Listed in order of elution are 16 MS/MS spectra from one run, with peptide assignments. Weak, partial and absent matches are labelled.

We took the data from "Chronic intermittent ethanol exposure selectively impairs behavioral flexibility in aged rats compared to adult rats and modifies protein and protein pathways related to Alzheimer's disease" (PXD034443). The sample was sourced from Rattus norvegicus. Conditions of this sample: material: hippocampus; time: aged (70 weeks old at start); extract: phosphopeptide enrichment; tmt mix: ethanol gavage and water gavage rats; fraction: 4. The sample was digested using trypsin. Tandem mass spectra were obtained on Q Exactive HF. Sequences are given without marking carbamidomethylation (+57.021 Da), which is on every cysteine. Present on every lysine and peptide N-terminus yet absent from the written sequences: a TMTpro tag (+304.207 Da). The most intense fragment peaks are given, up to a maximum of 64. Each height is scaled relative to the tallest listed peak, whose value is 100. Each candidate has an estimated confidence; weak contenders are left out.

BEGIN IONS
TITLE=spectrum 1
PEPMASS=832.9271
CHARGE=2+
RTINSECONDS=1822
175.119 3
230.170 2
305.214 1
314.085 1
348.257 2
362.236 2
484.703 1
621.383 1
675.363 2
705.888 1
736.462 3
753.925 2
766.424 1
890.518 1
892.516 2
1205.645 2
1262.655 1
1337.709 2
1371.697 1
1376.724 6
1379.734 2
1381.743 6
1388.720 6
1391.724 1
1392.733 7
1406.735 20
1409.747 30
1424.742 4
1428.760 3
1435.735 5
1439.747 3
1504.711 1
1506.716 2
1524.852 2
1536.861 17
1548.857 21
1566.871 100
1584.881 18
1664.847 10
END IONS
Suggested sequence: GPSESS(ph)KER, probability 50% / GPSES(ph)SKER, probability 40%
The fragments leave the site open.
Fragment annotation (top candidate): 175.12 [y1]; 736.46 [y3]; 362.24 [b1]; 675.36 [b4]; 892.52 [y5-H3PO4]; 1205.65 [y8-H3PO4]; 1664.85 [parent]; 305.21 [cleaved tag]

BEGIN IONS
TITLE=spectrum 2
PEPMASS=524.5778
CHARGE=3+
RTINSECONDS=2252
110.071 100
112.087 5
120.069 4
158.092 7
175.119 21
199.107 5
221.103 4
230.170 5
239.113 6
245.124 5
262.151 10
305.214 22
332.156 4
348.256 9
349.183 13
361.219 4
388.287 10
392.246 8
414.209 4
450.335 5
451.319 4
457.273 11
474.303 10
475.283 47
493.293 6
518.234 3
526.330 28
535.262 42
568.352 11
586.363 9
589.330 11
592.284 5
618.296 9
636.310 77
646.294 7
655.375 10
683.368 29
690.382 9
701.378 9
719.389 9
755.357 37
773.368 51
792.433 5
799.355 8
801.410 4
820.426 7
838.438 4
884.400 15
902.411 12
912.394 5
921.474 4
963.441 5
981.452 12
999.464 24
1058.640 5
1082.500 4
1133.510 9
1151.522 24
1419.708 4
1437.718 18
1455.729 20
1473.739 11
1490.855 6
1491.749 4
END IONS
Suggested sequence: ST(ph)PEHTWSSR, probability 98%
Monoisotopic mass: 1570.7102 Da
Intensity explained: 63%
Residues whose order the peaks leave open: none
Fragment annotation: 175.12 [y1]; 262.15 [y2]; 349.18 [y3]; 535.26 [y4]; 636.31 [y5]; 773.37 [y6]; 902.41 [y7]; 999.46 [y8]; 392.25 [b1]; 799.36 [b4]; 158.09 [y1-NH3]; 245.12 [y2-NH3]; 332.16 [y3-NH3]; 518.23 [y4-NH3]; 618.30 [y5-H2O]; 755.36 [y6-H2O]; 884.40 [y7-H2O]; 981.45 [y8-H2O]; 1082.50 [y9-H3PO4]; 475.28 [b2-H3PO4]; 701.38 [b4-H3PO4]; 838.44 [b5-H3PO4]; 221.10 [int HT-H2O]; 239.11 [int HT]; 110.07 [imm(H)]; 112.09 [imm(R-NH3)]; 305.21 [cleaved tag]

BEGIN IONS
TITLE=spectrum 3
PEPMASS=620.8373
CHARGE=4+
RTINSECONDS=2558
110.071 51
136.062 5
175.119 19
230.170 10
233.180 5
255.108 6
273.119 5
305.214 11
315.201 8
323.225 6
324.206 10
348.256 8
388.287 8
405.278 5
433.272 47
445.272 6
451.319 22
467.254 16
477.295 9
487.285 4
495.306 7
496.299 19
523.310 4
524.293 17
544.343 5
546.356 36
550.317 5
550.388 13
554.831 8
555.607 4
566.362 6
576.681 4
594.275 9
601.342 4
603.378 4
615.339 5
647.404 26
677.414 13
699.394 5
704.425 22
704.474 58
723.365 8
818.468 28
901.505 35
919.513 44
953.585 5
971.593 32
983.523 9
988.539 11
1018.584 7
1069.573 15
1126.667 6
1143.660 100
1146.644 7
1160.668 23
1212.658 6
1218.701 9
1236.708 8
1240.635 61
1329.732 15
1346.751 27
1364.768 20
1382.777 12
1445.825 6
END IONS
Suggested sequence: QLTGNTVQQHPST(ph)PKR, probability 75% / QLTGNTVQQHPS(ph)TPKR, probability 20%
The fragments leave the site open.
Fragment annotation (top candidate): 175.12 [y1]; 704.47 [y3]; 1069.57 [y6]; 433.27 [b1]; 546.36 [b2]; 647.40 [b3]; 704.43 [b4]; 818.47 [b5]; 919.51 [b6]; 1018.58 [b7]; 1146.64 [b8]; 971.59 [y6-H3PO4]; 554.83 [y7-H3PO4++]; 1236.71 [y8-H3PO4]; 1364.77 [y9-H3PO4]; 723.37 [y9-NH3++]; 901.51 [b6-H2O]; 405.28 [a1]; 255.11 [int TGN-H2O]; 273.12 [int TGN]; 110.07 [imm(H)]; 305.21 [cleaved tag]

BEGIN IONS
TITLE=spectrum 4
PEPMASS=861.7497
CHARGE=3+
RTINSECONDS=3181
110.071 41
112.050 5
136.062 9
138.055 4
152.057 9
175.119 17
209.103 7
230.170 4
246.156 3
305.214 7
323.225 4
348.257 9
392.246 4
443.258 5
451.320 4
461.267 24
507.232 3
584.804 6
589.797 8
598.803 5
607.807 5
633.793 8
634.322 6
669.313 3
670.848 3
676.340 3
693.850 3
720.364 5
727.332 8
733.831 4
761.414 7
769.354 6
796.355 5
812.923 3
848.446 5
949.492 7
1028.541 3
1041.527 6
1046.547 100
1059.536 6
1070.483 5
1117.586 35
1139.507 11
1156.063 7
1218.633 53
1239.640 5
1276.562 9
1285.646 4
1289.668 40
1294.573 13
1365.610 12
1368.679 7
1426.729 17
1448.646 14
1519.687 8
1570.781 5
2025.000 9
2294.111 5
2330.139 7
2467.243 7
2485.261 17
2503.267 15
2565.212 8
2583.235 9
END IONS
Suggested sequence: SS(ph)PASQAGSHATAPTSGSTVLER, probability 98%
Monoisotopic mass: 2582.2298 Da
Intensity explained: 73%
Residues whose order the peaks leave open: P3-A4, S5-A7, G17-E22
Fragment annotation: 175.12 [y1]; 761.41 [y7]; 848.45 [y8]; 949.49 [y9]; 1046.55 [y10]; 1117.59 [y11]; 1218.63 [y12]; 1289.67 [y13]; 1426.73 [y14]; 1570.78 [y16]; 2025.00 [y21]; 392.25 [b1]; 727.33 [b4]; 1070.48 [b8]; 1294.57 [b10]; 1365.61 [b11]; 733.83 [b12++]; 769.35 [b13++]; 1028.54 [y10-H2O]; 461.27 [b2-H3PO4]; 796.36 [b5-H2O]; 1059.54 [b9-H3PO4]; 1139.51 [b9-H2O]; 1276.56 [b10-H2O]; 598.80 [b10-H3PO4++]; 634.32 [b11-H3PO4++]; 1368.68 [b12-H3PO4]; 1448.65 [b12-H2O]; 1519.69 [b13-H2O]; 720.36 [b13-H3PO4++]; 2583.24 [parent]; 209.10 [int HA]; 110.07 [imm(H)]; 305.21 [cleaved tag]

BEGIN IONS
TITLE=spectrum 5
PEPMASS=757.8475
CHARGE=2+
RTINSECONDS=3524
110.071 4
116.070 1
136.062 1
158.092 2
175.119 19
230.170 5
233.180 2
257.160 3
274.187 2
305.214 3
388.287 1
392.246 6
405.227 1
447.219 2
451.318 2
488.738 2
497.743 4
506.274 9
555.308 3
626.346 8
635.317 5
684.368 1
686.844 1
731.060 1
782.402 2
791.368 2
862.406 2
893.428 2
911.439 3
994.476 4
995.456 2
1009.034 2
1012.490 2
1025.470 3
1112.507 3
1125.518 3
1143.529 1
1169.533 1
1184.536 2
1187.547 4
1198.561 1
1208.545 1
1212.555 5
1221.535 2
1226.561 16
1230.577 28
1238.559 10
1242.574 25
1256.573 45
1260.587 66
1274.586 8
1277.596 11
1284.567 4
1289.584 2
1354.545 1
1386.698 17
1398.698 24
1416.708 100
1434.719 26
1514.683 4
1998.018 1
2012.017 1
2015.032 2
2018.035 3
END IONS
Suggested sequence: SYASS(ph)ETMVR, probability 55% / SYAS(ph)SETMVR, probability 35%
The fragments leave the site open.
Fragment annotation (top candidate): 175.12 [y1]; 274.19 [y2]; 405.23 [y3]; 506.27 [y4]; 635.32 [y5]; 392.25 [b1]; 555.31 [b2]; 626.35 [b3]; 158.09 [y1-NH3]; 257.16 [y2-NH3]; 791.37 [y7-H3PO4]; 862.41 [y8-H3PO4]; 1025.47 [y9-H3PO4]; 782.40 [b5-H3PO4]; 911.44 [b6-H3PO4]; 1012.49 [b7-H3PO4]; 1143.53 [b8-H3PO4]; 1514.68 [parent]; 305.21 [cleaved tag]

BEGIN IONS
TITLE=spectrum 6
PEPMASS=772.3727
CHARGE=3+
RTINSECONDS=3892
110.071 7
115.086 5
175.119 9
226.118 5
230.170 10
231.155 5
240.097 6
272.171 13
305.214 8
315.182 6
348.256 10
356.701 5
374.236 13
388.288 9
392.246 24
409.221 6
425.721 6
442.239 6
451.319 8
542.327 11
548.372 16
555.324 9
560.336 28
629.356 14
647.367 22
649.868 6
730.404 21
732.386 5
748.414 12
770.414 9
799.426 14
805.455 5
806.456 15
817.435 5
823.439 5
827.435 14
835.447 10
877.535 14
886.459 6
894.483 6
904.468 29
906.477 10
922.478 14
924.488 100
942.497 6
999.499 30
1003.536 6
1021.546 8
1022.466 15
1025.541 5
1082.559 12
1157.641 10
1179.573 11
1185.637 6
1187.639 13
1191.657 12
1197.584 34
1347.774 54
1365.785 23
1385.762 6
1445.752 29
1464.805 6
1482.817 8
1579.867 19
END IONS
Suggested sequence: SPASTSSVNGTPGSQLST(ph)PR, probability 60% / SPASTSSVNGTPGSQLS(ph)TPR, probability 30%
The fragments leave the site open.
Fragment annotation (top candidate): 175.12 [y1]; 272.17 [y2]; 1022.47 [y9]; 392.25 [b1]; 560.34 [b3]; 647.37 [b4]; 748.41 [b5]; 835.45 [b6]; 922.48 [b7]; 1021.55 [b8]; 442.24 [y4-H3PO4]; 555.32 [y5-H3PO4]; 770.41 [y7-H3PO4]; 827.44 [y8-H3PO4]; 924.49 [y9-H3PO4]; 1025.54 [y10-H3PO4]; 1082.56 [y11-H3PO4]; 542.33 [b3-H2O]; 629.36 [b4-H2O]; 730.40 [b5-H2O]; 817.44 [b6-H2O]; 904.47 [b7-H2O]; 1003.54 [b8-H2O]; 894.48 [a7]; 305.21 [cleaved tag]

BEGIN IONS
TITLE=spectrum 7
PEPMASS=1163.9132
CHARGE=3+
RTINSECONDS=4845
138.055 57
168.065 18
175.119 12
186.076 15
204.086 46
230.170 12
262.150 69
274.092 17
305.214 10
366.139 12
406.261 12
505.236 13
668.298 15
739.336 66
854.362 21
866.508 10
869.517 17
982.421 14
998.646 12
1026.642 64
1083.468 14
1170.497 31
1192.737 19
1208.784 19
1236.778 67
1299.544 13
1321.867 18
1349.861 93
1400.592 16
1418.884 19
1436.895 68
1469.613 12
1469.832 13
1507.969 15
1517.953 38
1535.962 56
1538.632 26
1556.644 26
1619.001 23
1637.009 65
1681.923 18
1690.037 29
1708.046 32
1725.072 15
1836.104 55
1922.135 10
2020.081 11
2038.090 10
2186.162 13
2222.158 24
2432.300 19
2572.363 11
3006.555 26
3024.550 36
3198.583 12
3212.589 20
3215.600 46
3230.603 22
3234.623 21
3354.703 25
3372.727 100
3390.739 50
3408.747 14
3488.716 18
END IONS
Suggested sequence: TTSKPLISVTAQSS(ph)TESTQDAYQDSR, probability 90%
Monoisotopic mass: 3488.7169 Da
Intensity explained: 56%
Residues whose order the peaks leave open: T2-K4, P5-L6, S13-S14, Q23-D24
Fragment annotation: 175.12 [y1]; 262.15 [y2]; 505.24 [y4]; 668.30 [y5]; 739.34 [y6]; 854.36 [y7]; 982.42 [y8]; 1083.47 [y9]; 1170.50 [y10]; 1299.54 [y11]; 1400.59 [y12]; 406.26 [b1]; 1026.64 [b4]; 1236.78 [b6]; 1349.86 [b7]; 1436.90 [b8]; 1535.96 [b9]; 1637.01 [b10]; 1708.05 [b11]; 1836.10 [b12]; 1469.61 [y13-H3PO4]; 1556.64 [y14-H3PO4]; 1418.88 [b8-H2O]; 1517.95 [b9-H2O]; 1619.00 [b10-H2O]; 1690.04 [b11-H2O]; 998.65 [a4]; 1208.78 [a6]; 1321.87 [a7]; 1507.97 [a9]; 305.21 [cleaved tag]

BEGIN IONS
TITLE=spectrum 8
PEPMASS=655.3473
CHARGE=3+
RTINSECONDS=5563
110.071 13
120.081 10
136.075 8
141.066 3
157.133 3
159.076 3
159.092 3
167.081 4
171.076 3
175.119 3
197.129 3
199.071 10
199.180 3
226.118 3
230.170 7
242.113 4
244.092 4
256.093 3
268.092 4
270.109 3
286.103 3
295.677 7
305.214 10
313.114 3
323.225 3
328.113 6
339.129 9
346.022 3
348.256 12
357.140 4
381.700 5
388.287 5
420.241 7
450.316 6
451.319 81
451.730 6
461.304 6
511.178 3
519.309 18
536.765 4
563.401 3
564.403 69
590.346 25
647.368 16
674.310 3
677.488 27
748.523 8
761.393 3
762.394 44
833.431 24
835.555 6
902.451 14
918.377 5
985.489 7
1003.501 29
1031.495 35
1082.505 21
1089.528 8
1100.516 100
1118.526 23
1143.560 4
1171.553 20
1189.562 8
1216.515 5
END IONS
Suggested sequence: DVAGDAS(ph)ESALLK, probability 99%
Monoisotopic mass: 1963.0160 Da
Intensity explained: 54%
Residues whose order the peaks leave open: S7-E8
Fragment annotation: 451.32 [y1]; 564.40 [y2]; 677.49 [y3]; 748.52 [y4]; 835.56 [y5]; 420.24 [b1]; 519.31 [b2]; 590.35 [b3]; 647.37 [b4]; 762.39 [b5]; 833.43 [b6]; 1216.52 [b9]; 902.45 [b7-H3PO4]; 1031.50 [b8-H3PO4]; 1118.53 [b9-H3PO4]; 1189.56 [b10-H3PO4]; 141.07 [int SA-H2O]; 159.08 [int SA]; 244.09 [int AGD]; 305.21 [cleaved tag]

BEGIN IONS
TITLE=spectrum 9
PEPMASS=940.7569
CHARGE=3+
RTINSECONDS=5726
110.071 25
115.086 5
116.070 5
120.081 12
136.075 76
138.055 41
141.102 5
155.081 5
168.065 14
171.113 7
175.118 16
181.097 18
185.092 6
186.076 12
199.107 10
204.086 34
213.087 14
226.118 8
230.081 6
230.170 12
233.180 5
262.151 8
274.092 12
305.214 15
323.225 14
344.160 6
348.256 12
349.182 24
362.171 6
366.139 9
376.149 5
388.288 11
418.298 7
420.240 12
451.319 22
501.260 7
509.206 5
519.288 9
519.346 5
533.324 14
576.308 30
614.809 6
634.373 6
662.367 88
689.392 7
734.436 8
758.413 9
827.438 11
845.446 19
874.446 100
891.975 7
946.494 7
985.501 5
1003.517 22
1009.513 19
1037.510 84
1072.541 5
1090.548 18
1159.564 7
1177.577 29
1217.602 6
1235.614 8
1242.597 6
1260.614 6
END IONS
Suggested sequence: DLEPDYPTYM(ox)SSGTSS(ph)IGGISSR, probability 90% / DLEPDYPTYM(ox)SSGTS(ph)SIGGISSR, probability 10%
The fragments leave the site open.
Monoisotopic mass: 2819.2533 Da
Intensity explained: 67%
Residues whose order the peaks leave open: P4-D5, P7-T8, Y9-S16, G19-I20
Fragment annotation (top candidate): 175.12 [y1]; 262.15 [y2]; 349.18 [y3]; 519.29 [y5]; 576.31 [y6]; 689.39 [y7]; 420.24 [b1]; 533.32 [b2]; 662.37 [b3]; 874.45 [b5]; 1037.51 [b6]; 1235.61 [b8]; 758.41 [y8-H3PO4]; 845.45 [y9-H3PO4]; 946.49 [y10-H3PO4]; 1003.52 [y11-H3PO4]; 1090.55 [y12-H3PO4]; 1177.58 [y13-H3PO4]; 1217.60 [b8-H2O]; 634.37 [a3]; 1009.51 [a6]; 171.11 [int IG]; 181.10 [int PT-H2O]; 185.09 [int PD-CO]; 199.11 [int PT]; 213.09 [int PD]; 344.16 [int YPT-H2O]; 362.17 [int YPT]; 376.15 [int PDY]; 509.21 [int PTYM(ox)]; 136.08 [imm(Y)]; 305.21 [cleaved tag]

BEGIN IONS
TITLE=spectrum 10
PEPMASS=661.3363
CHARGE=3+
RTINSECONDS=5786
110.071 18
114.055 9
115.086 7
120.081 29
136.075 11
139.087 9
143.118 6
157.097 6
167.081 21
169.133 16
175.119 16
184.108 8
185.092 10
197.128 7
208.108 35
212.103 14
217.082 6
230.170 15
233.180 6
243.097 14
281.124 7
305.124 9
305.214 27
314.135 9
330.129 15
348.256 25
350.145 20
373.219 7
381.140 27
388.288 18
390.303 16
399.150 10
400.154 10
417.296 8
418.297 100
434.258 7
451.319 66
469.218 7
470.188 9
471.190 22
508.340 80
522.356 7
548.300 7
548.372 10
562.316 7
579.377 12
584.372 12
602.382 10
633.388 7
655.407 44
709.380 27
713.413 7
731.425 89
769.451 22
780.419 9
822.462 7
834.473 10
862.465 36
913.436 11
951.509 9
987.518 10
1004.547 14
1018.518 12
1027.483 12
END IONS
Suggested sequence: IPSEMSS(ph)PNFGK, probability 90% / IPSEMS(ph)SPNFGK, probability 10%
The fragments leave the site open.
Monoisotopic mass: 1980.9877 Da
Intensity explained: 55%
Residues whose order the peaks leave open: P2-S3, S6-P8
Fragment annotation (top candidate): 451.32 [y1]; 508.34 [y2]; 655.41 [y3]; 769.45 [y4]; 418.30 [b1]; 602.38 [b3]; 731.43 [b4]; 862.47 [b5]; 584.37 [b3-H2O]; 713.41 [b4-H2O]; 1018.52 [b7-H3PO4]; 390.30 [a1]; 834.47 [a5]; 157.10 [int PS-CO]; 167.08 [int PS-H2O]; 184.11 [int PN-CO]; 185.09 [int PS]; 212.10 [int PN]; 217.08 [int SE]; 314.14 [int PSE]; 120.08 [imm(F)]; 305.21 [cleaved tag]

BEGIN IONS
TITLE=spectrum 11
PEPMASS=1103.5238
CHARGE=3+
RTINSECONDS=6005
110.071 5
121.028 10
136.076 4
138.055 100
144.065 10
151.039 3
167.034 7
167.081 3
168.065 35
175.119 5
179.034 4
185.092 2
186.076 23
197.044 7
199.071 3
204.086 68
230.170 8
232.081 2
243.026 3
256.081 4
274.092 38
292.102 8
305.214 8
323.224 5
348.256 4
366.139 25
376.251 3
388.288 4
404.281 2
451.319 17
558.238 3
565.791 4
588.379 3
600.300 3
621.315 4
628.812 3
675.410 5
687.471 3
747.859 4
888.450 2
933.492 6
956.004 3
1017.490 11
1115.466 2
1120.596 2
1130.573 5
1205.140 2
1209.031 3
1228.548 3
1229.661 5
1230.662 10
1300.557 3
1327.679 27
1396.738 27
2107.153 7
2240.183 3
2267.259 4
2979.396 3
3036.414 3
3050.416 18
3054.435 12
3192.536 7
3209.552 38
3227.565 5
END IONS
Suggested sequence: AGGGS(ph)GSQELSGESLIPS(ph)PSIEESHK, probability 55% / AGGGSGS(ph)QELSGESLIPS(ph)PSIEESHK, probability 35%
The fragments leave the site open.
Fragment annotation (top candidate): 451.32 [y1]; 588.38 [y2]; 675.41 [y3]; 933.49 [y5]; 1230.66 [y8]; 747.86 [y10++]; 376.25 [b1]; 1115.47 [b9]; 1228.55 [b10]; 1396.74 [y10-H3PO4]; 888.45 [b8-H3PO4]; 1017.49 [b9-H3PO4]; 1130.57 [b10-H3PO4]; 348.26 [a1]; 110.07 [imm(H)]; 305.21 [cleaved tag]

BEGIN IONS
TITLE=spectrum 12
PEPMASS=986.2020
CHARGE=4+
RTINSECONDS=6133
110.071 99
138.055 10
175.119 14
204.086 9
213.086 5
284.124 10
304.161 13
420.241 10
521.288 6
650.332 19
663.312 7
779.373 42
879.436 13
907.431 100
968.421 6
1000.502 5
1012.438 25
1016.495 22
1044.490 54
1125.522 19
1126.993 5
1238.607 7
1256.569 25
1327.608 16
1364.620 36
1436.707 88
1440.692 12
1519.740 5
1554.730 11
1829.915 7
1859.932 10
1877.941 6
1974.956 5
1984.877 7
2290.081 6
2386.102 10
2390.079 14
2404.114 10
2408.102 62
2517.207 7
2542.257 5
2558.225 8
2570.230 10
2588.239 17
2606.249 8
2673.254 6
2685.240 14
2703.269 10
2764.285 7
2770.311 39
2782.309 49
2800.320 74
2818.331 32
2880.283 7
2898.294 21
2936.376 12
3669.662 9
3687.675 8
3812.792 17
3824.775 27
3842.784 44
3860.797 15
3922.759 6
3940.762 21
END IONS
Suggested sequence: DTEEQHPDALNWEDRPST(ph)PTILGYEVMEER, probability 85% / DTEEQHPDALNWEDRPS(ph)TPTILGYEVMEER, probability 15%
The fragments leave the site open.
Monoisotopic mass: 3940.7787 Da
Intensity explained: 67%
Residues whose order the peaks leave open: P7-D8, W12-D14, R15-T18, P19-T20, G23-E25, V26-E28
Fragment annotation (top candidate): 175.12 [y1]; 304.16 [y2]; 663.31 [y5]; 1012.44 [y8]; 1125.52 [y9]; 1238.61 [y10]; 1436.71 [y12]; 2898.29 [y24]; 420.24 [b1]; 521.29 [b2]; 650.33 [b3]; 779.37 [b4]; 907.43 [b5]; 1044.49 [b6]; 1256.57 [b8]; 1327.61 [b9]; 1440.69 [b10]; 1554.73 [b11]; 1984.88 [b14]; 1519.74 [y13-H3PO4]; 1859.93 [y16-H3PO4]; 1974.96 [y17-H3PO4]; 2290.08 [y19-H3PO4]; 2404.11 [y20-H3PO4]; 2517.21 [y21-H3PO4]; 2588.24 [y22-H3PO4]; 2703.27 [y23-H3PO4]; 2800.32 [y24-H3PO4]; 2880.28 [y24-H2O]; 2408.10 [b18-H3PO4]; 3669.66 [b29-H3PO4]; 879.44 [a5]; 1016.50 [a6]; 213.09 [int PD]; 284.12 [int PDA]; 110.07 [imm(H)]

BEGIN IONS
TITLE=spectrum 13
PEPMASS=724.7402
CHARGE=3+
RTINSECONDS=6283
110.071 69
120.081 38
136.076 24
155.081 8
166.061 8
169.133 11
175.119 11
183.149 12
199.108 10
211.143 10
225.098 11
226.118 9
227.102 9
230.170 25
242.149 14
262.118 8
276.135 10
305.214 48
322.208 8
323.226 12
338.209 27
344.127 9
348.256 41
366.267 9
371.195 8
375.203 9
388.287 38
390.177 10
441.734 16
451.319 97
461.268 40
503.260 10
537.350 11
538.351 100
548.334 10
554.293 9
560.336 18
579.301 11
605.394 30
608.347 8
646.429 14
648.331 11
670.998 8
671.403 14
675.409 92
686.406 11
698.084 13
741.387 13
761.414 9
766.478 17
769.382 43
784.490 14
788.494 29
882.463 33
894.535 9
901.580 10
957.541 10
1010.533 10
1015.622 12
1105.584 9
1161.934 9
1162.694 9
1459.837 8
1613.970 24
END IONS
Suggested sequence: SS(ph)PLIQFNLLHSK, probability 85% / S(ph)SPLIQFNLLHSK, probability 15%
The fragments leave the site open.
Monoisotopic mass: 2171.2001 Da
Intensity explained: 63%
Residues whose order the peaks leave open: S1-S2, P3-L4
Fragment annotation (top candidate): 451.32 [y1]; 538.35 [y2]; 675.41 [y3]; 338.21 [y3++]; 788.49 [y4]; 901.58 [y5]; 1015.62 [y6]; 1162.69 [y7]; 1613.97 [y11]; 769.38 [b4]; 882.46 [b5]; 1010.53 [b6]; 461.27 [b2-H3PO4]; 671.40 [b4-H3PO4]; 784.49 [b5-H3PO4]; 741.39 [a4]; 183.15 [int PL-CO]; 211.14 [int PL]; 225.10 [int HS]; 242.15 [int IQ]; 262.12 [int FN]; 276.14 [int QF]; 375.20 [int FNL]; 390.18 [int QFN]; 503.26 [int IQFN]; 110.07 [imm(H)]; 120.08 [imm(F)]; 305.21 [cleaved tag]

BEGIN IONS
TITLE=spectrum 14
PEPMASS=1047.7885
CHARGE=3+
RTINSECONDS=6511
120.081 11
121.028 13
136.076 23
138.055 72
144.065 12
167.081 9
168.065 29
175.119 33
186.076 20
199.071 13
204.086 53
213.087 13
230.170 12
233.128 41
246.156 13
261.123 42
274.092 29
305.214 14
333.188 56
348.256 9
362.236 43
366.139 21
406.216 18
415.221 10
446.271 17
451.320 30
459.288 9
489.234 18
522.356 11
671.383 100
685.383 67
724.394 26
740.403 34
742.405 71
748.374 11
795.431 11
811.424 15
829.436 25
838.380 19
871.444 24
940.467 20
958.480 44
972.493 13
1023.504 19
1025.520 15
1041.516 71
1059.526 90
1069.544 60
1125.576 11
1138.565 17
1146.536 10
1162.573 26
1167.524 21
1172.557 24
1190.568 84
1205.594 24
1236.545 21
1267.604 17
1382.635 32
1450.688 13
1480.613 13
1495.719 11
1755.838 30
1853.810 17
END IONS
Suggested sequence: GPPEGSETMPYIDES(ph)PTMS(ph)PQLSAR, probability 99%
Monoisotopic mass: 3140.3445 Da
Intensity explained: 67%
Residues whose order the peaks leave open: P3-E4, P10-Y11, I12-S15, P16-M18, P20-Q21
Fragment annotation: 175.12 [y1]; 246.16 [y2]; 333.19 [y3]; 446.27 [y4]; 671.38 [y6]; 838.38 [y7]; 1167.52 [y10]; 362.24 [b1]; 459.29 [b2]; 685.38 [b4]; 742.41 [b5]; 829.44 [b6]; 958.48 [b7]; 1059.53 [b8]; 1190.57 [b9]; 1450.69 [b11]; 740.40 [y7-H3PO4]; 871.44 [y8-H3PO4]; 972.49 [y9-H3PO4]; 1069.54 [y10-H3PO4]; 1236.55 [y11-H3PO4]; 1480.61 [y13-H3PO4]; 1853.81 [y16-H3PO4]; 724.39 [b5-H2O]; 811.42 [b6-H2O]; 940.47 [b7-H2O]; 1041.52 [b8-H2O]; 1172.56 [b9-H2O]; 1162.57 [a9]; 233.13 [int PY-CO]; 261.12 [int PY]; 489.23 [int PYID]; 136.08 [imm(Y)]; 305.21 [cleaved tag]

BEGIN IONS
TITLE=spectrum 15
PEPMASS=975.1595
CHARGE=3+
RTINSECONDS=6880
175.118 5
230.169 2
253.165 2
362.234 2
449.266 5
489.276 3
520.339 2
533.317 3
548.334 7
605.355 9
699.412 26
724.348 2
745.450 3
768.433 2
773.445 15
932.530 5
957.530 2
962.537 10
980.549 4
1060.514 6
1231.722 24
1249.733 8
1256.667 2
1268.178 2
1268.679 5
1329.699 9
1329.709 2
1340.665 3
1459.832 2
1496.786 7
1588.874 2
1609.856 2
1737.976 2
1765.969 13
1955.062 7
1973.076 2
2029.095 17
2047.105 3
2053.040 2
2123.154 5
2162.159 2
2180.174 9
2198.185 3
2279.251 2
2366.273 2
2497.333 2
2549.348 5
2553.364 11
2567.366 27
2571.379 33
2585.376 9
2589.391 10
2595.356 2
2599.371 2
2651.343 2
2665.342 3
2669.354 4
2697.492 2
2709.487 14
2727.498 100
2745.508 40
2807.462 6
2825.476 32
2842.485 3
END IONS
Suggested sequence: GSVGPAPSLS(ph)ELDLRPPS(ph)PINLSR, probability 95% / GSVGPAPS(ph)LSELDLRPPS(ph)PINLSR, probability 5%
The fragments leave the site open.
Monoisotopic mass: 2922.4578 Da
Intensity explained: 29%
Residues whose order the peaks leave open: P5-A6, P7-S8, L9-D13, L14-R15, P16-S18, P19-I20, N21-S23
Fragment annotation (top candidate): 175.12 [y1]; 489.28 [y4]; 699.41 [y6]; 1060.51 [y9]; 1329.71 [y11]; 362.23 [b1]; 449.27 [b2]; 548.33 [b3]; 605.36 [b4]; 773.45 [b6]; 957.53 [b8]; 768.43 [y7-H3PO4]; 962.54 [y9-H3PO4]; 1231.72 [y11-H3PO4]; 1459.83 [y13-H3PO4]; 1588.87 [y14-H3PO4]; 2053.04 [y18-H3PO4]; 1268.68 [b11-H3PO4]; 1496.79 [b13-H3PO4]; 1609.86 [b14-H3PO4]; 1765.97 [b15-H3PO4]; 980.55 [b17-H3PO4++]; 2651.34 [b23-H3PO4]; 520.34 [a3]; 745.45 [a6]

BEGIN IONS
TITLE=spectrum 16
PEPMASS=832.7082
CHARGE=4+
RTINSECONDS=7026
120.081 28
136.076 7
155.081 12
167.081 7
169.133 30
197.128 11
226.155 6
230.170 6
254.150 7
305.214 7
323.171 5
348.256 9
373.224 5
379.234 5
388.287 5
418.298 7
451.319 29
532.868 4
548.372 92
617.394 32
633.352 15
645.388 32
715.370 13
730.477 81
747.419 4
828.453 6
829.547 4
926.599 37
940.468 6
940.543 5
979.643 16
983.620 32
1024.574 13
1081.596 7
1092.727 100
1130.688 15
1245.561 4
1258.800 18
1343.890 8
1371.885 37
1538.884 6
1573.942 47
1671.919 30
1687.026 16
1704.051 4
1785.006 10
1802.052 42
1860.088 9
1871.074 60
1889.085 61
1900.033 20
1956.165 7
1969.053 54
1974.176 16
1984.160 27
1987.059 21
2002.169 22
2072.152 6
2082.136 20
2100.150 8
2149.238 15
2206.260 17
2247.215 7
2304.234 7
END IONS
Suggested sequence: IEKLPS(ph)ISDLDSIFGPVLS(ph)PK, probability 90% / IEKLPSIS(ph)DLDSIFGPVLS(ph)PK, probability 10%
The fragments leave the site open.
Monoisotopic mass: 3326.8002 Da
Intensity explained: 80%
Residues whose order the peaks leave open: E2-K3, P5-D9, P16-V17
Fragment annotation (top candidate): 451.32 [y1]; 548.37 [y2]; 715.37 [y3]; 828.45 [y4]; 1024.57 [y6]; 1081.60 [y7]; 418.30 [b1]; 979.64 [b3]; 1092.73 [b4]; 1671.92 [b9]; 1785.01 [b10]; 1900.03 [b11]; 1987.06 [b12]; 2100.15 [b13]; 2247.22 [b14]; 2304.23 [b15]; 617.39 [y3-H3PO4]; 730.48 [y4-H3PO4]; 829.55 [y5-H3PO4]; 926.60 [y6-H3PO4]; 983.62 [y7-H3PO4]; 1130.69 [y8-H3PO4]; 1258.80 [b6-H3PO4]; 1371.89 [b7-H3PO4]; 1538.88 [b8-H2O]; 1573.94 [b9-H3PO4]; 1687.03 [b10-H3PO4]; 1802.05 [b11-H3PO4]; 1889.09 [b12-H3PO4]; 1969.05 [b12-H2O]; 2002.17 [b13-H3PO4]; 2082.14 [b13-H2O]; 2149.24 [b14-H3PO4]; 2206.26 [b15-H3PO4]; 2072.15 [a13]; 155.08 [int GP]; 169.13 [int PV-CO]; 197.13 [int PV]; 254.15 [int GPV]; 120.08 [imm(F)]; 305.21 [cleaved tag]